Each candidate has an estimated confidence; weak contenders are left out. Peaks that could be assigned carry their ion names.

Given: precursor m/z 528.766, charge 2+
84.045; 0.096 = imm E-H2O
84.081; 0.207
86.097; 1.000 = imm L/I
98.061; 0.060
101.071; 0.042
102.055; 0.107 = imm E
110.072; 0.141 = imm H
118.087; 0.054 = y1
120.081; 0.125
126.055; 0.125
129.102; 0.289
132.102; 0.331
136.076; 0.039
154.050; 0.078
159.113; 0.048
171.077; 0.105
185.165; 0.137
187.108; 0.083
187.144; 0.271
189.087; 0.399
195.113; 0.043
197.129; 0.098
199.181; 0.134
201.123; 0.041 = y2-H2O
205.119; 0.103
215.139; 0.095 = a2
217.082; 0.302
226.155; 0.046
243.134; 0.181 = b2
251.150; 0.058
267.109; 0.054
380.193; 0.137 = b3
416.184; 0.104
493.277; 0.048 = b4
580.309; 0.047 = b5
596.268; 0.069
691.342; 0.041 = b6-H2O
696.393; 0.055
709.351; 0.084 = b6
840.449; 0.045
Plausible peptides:
- LEHLSEETV 0.80
- SELEHLSEL 0.10

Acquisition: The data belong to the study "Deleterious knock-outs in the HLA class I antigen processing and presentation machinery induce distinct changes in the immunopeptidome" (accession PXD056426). Sample organism: Homo sapiens. The samples were not digested with a protease. Mass spectrometer Q Exactive HF, fragmentation HCD.